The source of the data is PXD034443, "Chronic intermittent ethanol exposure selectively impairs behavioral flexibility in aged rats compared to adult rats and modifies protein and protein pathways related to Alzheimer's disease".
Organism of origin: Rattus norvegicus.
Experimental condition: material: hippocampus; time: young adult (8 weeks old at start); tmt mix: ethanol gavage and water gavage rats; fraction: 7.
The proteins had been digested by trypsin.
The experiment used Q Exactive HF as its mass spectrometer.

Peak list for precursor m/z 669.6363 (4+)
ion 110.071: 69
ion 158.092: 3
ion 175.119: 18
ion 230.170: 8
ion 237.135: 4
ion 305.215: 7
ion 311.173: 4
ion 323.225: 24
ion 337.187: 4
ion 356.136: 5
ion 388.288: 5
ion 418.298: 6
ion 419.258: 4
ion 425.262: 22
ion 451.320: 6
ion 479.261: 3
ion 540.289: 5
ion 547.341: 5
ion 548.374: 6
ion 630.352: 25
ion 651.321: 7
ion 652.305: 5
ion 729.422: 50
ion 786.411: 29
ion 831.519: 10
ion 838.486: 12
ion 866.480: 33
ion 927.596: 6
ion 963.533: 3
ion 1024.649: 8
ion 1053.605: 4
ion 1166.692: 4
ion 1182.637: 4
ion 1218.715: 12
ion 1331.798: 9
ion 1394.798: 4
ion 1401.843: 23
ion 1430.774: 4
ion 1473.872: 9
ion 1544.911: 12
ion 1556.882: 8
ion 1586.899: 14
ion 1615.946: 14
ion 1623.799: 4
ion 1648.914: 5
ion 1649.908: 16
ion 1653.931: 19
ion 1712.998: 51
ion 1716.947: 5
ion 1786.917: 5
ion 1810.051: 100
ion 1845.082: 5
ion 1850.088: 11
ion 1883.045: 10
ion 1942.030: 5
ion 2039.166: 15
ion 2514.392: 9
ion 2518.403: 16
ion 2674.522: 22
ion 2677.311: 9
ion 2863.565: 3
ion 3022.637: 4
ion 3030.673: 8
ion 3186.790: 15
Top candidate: [TMTpro]-GGPNVHPPAAAAIK[TMTpro]PSADQIR (prob. 0.99)
PTMs: a TMTpro tag on the N-terminus and a TMTpro tag on K14 | Formula: C106[13C]14H197N31[15N]4O33 | Share of listed intensity explained: 56% | Cleavages seen: 12 of 20 | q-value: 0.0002 | Protein: PHD finger protein 3 (Phf3, D3ZKI5) | Position in protein: 891-911
Peak annotations:
imm H: 110.071
y1-NH3+: 158.092
y1+: 175.119
int. VH: 237.135
intact tag: 305.215
int. PNV: 311.173
int. PPAA: 337.187
b2+: 419.258
int. PPAAAA: 479.261
b4+: 630.352
b5+: 729.422
y7+: 786.411
a6+: 838.486
b6+: 866.480
b7+: 963.533
y8+: 1218.715
y9+: 1331.798
y11+: 1473.872
y12+: 1544.911
y13+: 1615.946
y14+: 1712.998
y15+: 1810.051